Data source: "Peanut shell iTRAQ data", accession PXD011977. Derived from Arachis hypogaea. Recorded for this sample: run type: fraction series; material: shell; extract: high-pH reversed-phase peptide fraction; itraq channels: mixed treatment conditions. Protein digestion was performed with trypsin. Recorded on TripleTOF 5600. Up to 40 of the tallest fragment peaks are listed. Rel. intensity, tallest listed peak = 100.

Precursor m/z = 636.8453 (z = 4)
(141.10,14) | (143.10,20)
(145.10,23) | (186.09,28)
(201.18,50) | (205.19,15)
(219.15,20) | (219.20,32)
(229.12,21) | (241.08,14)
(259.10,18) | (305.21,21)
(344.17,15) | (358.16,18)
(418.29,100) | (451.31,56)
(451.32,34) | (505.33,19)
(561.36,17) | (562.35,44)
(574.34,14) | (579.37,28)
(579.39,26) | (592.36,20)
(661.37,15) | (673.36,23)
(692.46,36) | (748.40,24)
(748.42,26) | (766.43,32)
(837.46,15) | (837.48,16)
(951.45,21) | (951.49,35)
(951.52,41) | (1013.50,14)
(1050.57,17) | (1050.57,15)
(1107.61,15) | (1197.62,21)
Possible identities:
#1 [iTRAQ8plex]-LSSSSANVGQFVEEILQK[iTRAQ8plex] (confident)
Monoisotopic mass: 2543.4056 Da; Precursor mass error: -21.0 ppm; Matched intensity: 50%; Residues whose order the peaks leave open: Q10-I15
Peak labels:
451.31	y1
579.37	y2
692.46	y3
418.29	b1
505.33	b2
592.36	b3
766.43	b5
837.46	b6
951.52	b7
1050.57	b8
1107.61	b9
561.36	y2-H2O
562.35	y2-NH3
574.34	b3-H2O
661.37	b4-H2O
748.42	b5-H2O
305.21	intact tag